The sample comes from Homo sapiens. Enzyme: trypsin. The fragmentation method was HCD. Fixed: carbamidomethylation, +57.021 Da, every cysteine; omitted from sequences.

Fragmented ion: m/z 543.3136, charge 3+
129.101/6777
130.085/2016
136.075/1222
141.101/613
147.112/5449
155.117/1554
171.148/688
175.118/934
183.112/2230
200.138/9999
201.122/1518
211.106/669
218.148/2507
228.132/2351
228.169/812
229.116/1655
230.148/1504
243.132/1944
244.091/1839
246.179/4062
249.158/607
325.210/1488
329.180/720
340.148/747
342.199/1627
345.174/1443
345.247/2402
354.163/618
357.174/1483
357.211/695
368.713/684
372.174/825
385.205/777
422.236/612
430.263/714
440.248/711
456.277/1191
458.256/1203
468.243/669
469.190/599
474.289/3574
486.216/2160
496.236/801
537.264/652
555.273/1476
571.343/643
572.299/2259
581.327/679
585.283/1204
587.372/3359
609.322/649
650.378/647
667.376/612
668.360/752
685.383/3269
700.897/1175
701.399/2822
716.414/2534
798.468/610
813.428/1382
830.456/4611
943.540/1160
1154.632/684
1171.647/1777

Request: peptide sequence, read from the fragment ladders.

With a charge of 3+, the precursor at m/z 543.3136 amounts to 1626.919 Da as a neutral molecule.

Here is the y series, read from the C-terminus and starting from water plus a proton (19.018):
y1 147.112: +128.094 = K
y2 246.179: +99.067 = V
y3 345.247: +99.068 = V
y4 474.289: +129.042 = E
y5 587.372: +113.083 = L/I
y6 716.414: +129.042 = E
y7 830.456: +114.042 = N
y8 943.540: +113.084 = L/I
y10 1171.647: +228.107 = possibly D + L/I, or E + V, or M + P
Beyond the last y ion, up to the whole peptide (MH+): 456.28 = a stretch of undetermined residues

The b ladder begins at 1.007 (a proton) and is read from the N-terminus:
b2 228.132: +227.125 = possibly A + R, or L/I + N, or Q + V
b3 329.180: +101.048 = T
b5 572.299: +243.119 = possibly D + K, or G + W, or R + S
b6 685.383: +113.084 = L/I
b7 798.468: +113.085 = L/I
b ion 1154.632: +356.164 = a stretch of undetermined residues

The complement of y 1171.647 lies 128.11 from b 329.180: K
The complement of y 1171.647 lies 115.01 from b 572.299: D

What the steps support is <gap 227.125>TKDLLNELEVVK; they leave the rest open. L is written for L/I.

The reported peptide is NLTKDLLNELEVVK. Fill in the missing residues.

227.125 = NL (calculated 227.127)
The peptide's calculated mass is 1626.919 Da.

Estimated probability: 99%
Annotation: [(200.138, "a2"), (129.101, "y1-H2O"), (147.112, "y1"), (830.456, "y7"), (246.179, "y2"), (474.289, "y4"), (587.372, "y5"), (685.383, "b6"), (716.414, "y6"), (345.247, "y3"), (228.132, "b2"), (572.299, "b5"), (486.216, "int(NELE)"), (130.085, "y1-NH3"), (243.132, "int(EL)"), (244.091, "int(NE)"), (1171.647, "y10"), (229.116, "int(DL)"), (342.199, "int(DLL)"), (201.122, "int(DL-CO)"), (230.148, "int(TK)"), (357.174, "int(LNE)"), (555.273, "b5-NH3"), (345.174, "int(TKD)"), (813.428, "y7-NH3"), (458.256, "int(LTKD)"), (456.277, "y4-H2O"), (700.897, "y12++"), (943.540, "y8"), (372.174, "int(ELE)"), (228.169, "y2-H2O"), (668.360, "b6-NH3"), (329.180, "b3"), (440.248, "b4-NH3"), (357.211, "int(KDL)"), (1154.632, "b10"), (211.106, "b2-NH3"), (650.378, "y11++"), (354.163, "int(ELE-H2O)"), (667.376, "b6-H2O"), (798.468, "b7")]